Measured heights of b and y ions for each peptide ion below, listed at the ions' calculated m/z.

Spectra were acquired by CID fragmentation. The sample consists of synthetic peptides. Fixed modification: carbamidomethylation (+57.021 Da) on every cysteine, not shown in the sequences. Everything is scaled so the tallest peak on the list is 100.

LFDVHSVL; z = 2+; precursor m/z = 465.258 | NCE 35
816.425 (14) = y7
798.414 (54) = b7
699.346 (6) = b6
669.357 (100) = y6
612.314 (6) = b5
554.330 (7) = y5
455.261 (31) = y4
408.716 (27) = y7++
399.711 (46) = b7++
376.187 (9) = b3
350.177 (2) = b6++
318.202 (2) = y3
261.160 (31) = b2
231.170 (2) = y2
132.102 (1) = y1

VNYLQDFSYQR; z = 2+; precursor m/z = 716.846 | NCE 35
1258.574 (8) = b10
1219.574 (27) = y9
1130.515 (4) = b9
1056.511 (46) = y8
967.452 (7) = b8
943.427 (100) = y7
880.420 (18) = b7
815.368 (69) = y6
733.352 (10) = b6
700.341 (43) = y5
667.312 (15) = y10++
618.325 (24) = b5
610.291 (31) = y9++
553.273 (57) = y4
528.759 (5) = y8++
490.266 (20) = b4
472.217 (10) = y7++
466.241 (25) = y3
377.182 (37) = b3
350.674 (1) = y5++
303.178 (8) = y2
214.119 (8) = b2

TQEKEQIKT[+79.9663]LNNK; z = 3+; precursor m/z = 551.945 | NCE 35
857.436 (4) = b7
797.392 (2) = y6
754.361 (3) = b12++
744.352 (2) = b6
712.861 (12) = y11++
697.340 (4) = b11++
669.297 (2) = y5
648.340 (5) = y10++
640.318 (1) = b10++
616.294 (1) = b5
583.776 (1) = b9++
519.771 (100) = y8++
493.269 (4) = b8++
488.283 (5) = y4
487.251 (2) = b4
455.742 (3) = y7++
429.222 (8) = b7++
399.199 (2) = y6++
375.199 (2) = y3
359.156 (2) = b3
261.156 (1) = y2
244.645 (3) = y4++
230.114 (4) = b2

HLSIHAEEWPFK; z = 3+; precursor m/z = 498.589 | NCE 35
1103.527 (10) = b9
1043.495 (3) = y8
917.448 (7) = b8
906.436 (63) = y7
835.398 (44) = y6
706.356 (30) = y5
678.851 (74) = y11++
674.328 (27) = b11++
659.362 (3) = b6
622.309 (66) = y10++
600.793 (61) = b10++
588.325 (19) = b5
578.793 (13) = y9++
577.313 (35) = y4
552.267 (56) = b9++
522.251 (35) = y8++
459.227 (57) = b8++
453.721 (11) = y7++
451.266 (38) = b4
394.706 (39) = b7++
391.234 (46) = y3
353.682 (3) = y5++
338.182 (9) = b3
330.185 (29) = b6++
294.181 (100) = y2
251.150 (34) = b2
169.595 (2) = b3++
147.113 (4) = y1

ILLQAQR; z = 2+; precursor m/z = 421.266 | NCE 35
728.441 (7) = y6
667.414 (3) = b6
615.357 (100) = y5
539.355 (3) = b5
502.273 (26) = y4
468.318 (4) = b4
374.215 (14) = y3
364.724 (4) = y6++
340.259 (8) = b3
308.182 (16) = y5++
303.178 (5) = y2
227.175 (35) = b2
175.119 (3) = y1

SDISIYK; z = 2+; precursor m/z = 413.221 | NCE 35
738.403 (4) = y6
679.330 (3) = b6
623.376 (100) = y5
516.266 (2) = b5
510.292 (60) = y4
423.260 (7) = y3
403.182 (12) = b4
369.705 (2) = y6++
316.150 (15) = b3
312.192 (4) = y5++
310.176 (14) = y2
203.066 (39) = b2
147.113 (5) = y1

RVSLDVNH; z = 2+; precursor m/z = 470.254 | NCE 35
784.431 (100) = b7
783.400 (6) = y7
684.331 (2) = y6
670.388 (28) = b6
597.299 (4) = y5
571.320 (98) = b5
484.215 (2) = y4
456.293 (6) = b4
369.188 (29) = y3
343.209 (2) = b3
335.698 (1) = b6++
270.120 (12) = y2
256.177 (1) = b2
156.077 (47) = y1

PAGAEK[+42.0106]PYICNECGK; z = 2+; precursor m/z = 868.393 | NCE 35
1567.688 (2) = y13
1532.651 (1) = b13
1510.667 (1) = y12
1439.629 (6) = y11
1372.620 (2) = b12
1310.587 (16) = y10
1140.481 (100) = y9
1129.535 (2) = b10
1043.428 (3) = y8
969.504 (9) = b9
880.365 (5) = y7
856.420 (3) = b8
819.866 (1) = y14++
784.348 (3) = y13++
767.281 (18) = y6
693.357 (1) = b7
655.797 (2) = y10++
607.250 (4) = y5
596.304 (25) = b6
426.198 (5) = b5
364.165 (2) = y3
297.156 (3) = b4

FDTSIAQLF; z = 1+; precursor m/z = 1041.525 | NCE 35
876.446 (100) = b8
779.430 (3) = y7
763.362 (29) = b7
678.382 (2) = y6
635.304 (6) = b6
591.350 (2) = y5
564.266 (7) = b5
478.266 (8) = y4
407.229 (3) = y3
364.150 (3) = b3

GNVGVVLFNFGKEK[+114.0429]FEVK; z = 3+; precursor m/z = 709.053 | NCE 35
990.023 (3) = b17++
977.543 (13) = y16++
940.489 (2) = b16++
928.009 (100) = y15++
900.494 (11) = b9
899.499 (7) = y14++
849.964 (33) = y13++
802.433 (1) = b14++
800.430 (14) = y12++
743.888 (16) = y11++
670.354 (3) = y10++
639.382 (1) = b7
613.332 (1) = y9++
539.798 (1) = y8++
526.298 (1) = b6
522.292 (1) = y4
427.230 (4) = b5
328.162 (1) = b4
271.140 (2) = b3
246.181 (1) = y2

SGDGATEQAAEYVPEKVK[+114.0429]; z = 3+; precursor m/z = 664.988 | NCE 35
1279.544 (7) = b13
1180.475 (26) = b12
1017.412 (17) = b11
924.952 (2) = y16++
888.369 (2) = b10
866.905 (8) = b17++
838.928 (1) = y14++
817.332 (1) = b9
813.483 (3) = y6
803.410 (6) = y13++
746.295 (1) = b8
714.414 (100) = y5
618.237 (2) = b7
617.362 (4) = y4
588.817 (1) = y9++
489.194 (1) = b6
488.319 (2) = y3
407.245 (2) = y6++
388.146 (2) = b5
357.711 (33) = y5++
261.156 (2) = y1